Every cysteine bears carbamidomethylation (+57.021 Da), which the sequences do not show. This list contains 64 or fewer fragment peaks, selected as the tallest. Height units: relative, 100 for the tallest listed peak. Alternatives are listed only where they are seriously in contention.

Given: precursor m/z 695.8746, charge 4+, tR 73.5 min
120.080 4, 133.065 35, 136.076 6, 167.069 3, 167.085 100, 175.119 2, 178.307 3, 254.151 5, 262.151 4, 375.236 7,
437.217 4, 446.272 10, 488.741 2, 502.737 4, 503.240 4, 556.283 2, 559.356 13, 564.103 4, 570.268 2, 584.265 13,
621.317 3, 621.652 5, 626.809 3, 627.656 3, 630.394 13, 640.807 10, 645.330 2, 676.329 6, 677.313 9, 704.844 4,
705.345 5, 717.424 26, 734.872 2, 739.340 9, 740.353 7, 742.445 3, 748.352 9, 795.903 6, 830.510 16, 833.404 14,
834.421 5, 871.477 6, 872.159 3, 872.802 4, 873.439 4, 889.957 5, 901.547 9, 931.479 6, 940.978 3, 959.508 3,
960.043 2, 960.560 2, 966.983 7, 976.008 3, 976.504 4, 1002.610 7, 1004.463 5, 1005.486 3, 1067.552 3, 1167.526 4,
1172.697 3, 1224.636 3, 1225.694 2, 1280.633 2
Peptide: DRIHSTYMYLAGSIGLTALSAIAISR (0.99)
Modifications: none; Formula: C123H202N34O37S; Mass error: +0.1 ppm; Bonds covered: 19 of 25; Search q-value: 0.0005; Taxon: Homo sapiens
Ions assigned:
120.080 4 "unassigned", 133.065 35 "unassigned", 136.076 6 "immonium Y", 167.069 3 "unassigned", 167.085 100 "unassigned", 175.119 2 "y1", 178.307 3 "unassigned", 254.151 5 "unassigned", 262.151 4 "y2", 375.236 7 "y3",
437.217 4 "b7^2", 446.272 10 "y4", 488.741 2 "unassigned", 502.737 4 "b8^2", 503.240 4 "b8^2 13C", 556.283 2 "unassigned", 559.356 13 "y5", 564.103 4 "unassigned", 570.268 2 "unassigned", 584.265 13 "b9^2",
621.317 3 "unassigned", 621.652 5 "unassigned", 626.809 3 "unassigned", 627.656 3 "unassigned", 630.394 13 "y6", 640.807 10 "b10^2", 645.330 2 "unassigned", 676.329 6 "b11^2", 677.313 9 "unassigned", 704.844 4 "b12^2",
705.345 5 "b12^2 13C", 717.424 26 "y7", 734.872 2 "unassigned", 739.340 9 "b13-18^2", 740.353 7 "unassigned", 742.445 3 "unassigned", 748.352 9 "b13^2", 795.903 6 "b14-18^2", 830.510 16 "y8", 833.404 14 "b15^2",
834.421 5 "unassigned", 871.477 6 "unassigned", 872.159 3 "unassigned", 872.802 4 "unassigned", 873.439 4 "unassigned", 889.957 5 "b16^2", 901.547 9 "y9", 931.479 6 "b17-18^2", 940.978 3 "unassigned", 959.508 3 "unassigned",
960.043 2 "unassigned", 960.560 2 "unassigned", 966.983 7 "b18-18^2", 976.008 3 "unassigned", 976.504 4 "unassigned", 1002.610 7 "y10", 1004.463 5 "b8", 1005.486 3 "unassigned", 1067.552 3 "b20-17^2", 1167.526 4 "b9",
1172.697 3 "y12", 1224.636 3 "unassigned", 1225.694 2 "unassigned", 1280.633 2 "unassigned"

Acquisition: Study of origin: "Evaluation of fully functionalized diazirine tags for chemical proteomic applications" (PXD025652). The sample under study is from Homo sapiens. Proteins were proteolysed with trypsin. Peptides were fragmented with HCD and the spectra were recorded on Orbitrap Fusion Lumos.